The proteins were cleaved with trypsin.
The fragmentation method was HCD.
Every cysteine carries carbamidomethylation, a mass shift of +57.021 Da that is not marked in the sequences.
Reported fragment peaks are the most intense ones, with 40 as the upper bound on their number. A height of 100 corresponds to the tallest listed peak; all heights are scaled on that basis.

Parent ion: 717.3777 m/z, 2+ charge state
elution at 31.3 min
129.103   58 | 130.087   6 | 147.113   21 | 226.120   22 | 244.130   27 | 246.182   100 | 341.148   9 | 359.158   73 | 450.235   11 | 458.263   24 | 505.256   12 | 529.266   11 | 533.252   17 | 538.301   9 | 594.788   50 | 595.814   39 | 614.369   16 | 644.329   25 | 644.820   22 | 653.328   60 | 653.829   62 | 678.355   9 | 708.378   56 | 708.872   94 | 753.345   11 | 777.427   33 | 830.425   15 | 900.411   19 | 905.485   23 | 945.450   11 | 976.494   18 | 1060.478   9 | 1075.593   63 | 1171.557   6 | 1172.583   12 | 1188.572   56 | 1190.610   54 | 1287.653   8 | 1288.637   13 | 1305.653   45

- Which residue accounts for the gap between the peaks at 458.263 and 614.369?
  The spacing comes out at 156.106. That corresponds to arginine (R), residue mass 156.101.

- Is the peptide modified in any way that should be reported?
  No, none.

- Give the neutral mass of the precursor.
  It comes to 1432.741 Da, via (m/z − 1.00728) × 2.

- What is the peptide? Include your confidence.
  KDDGLQYRPDVK (secure, 99%)

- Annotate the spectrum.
  246.18 y2; 708.87 parent-NH3^2; 359.16 b3; 1075.59 y9; 653.83 y11^2 M+1; 653.33 y11^2; 129.10 y1-H2O; 708.38 parent-H2O^2; 1188.57 b10; 1190.61 y10; 594.79 b10^2; 1305.65 y11; 595.81 y10^2; 777.43 y6; 244.13 b2; 644.33 b11^2; 458.26 y4; 905.49 y7; 644.82 y11-NH3^2; 226.12 b2-H2O; 147.11 y1; 976.49 b8; 614.37 y5; 1288.64 y11-NH3; 529.27 b5; 341.15 b3-H2O; 538.30 y9^2; 1287.65 b11; 130.09 y1-NH3; 1171.56 b10-NH3

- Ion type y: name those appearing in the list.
  y1, y2, y4, y5, y6, y7, y9, y10 and y11.

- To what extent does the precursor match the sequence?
  From the calculated m/z, 717.3728, an error of +6.8 ppm follows.

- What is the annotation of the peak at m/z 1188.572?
  The ion at m/z 1188.572 is b10, corresponding to the first 10 residues (KDDGLQYRPD), charge 1+.

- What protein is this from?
  Tomoregulin-1 (TMEFF1, Q8IYR6), residues 247 to 258.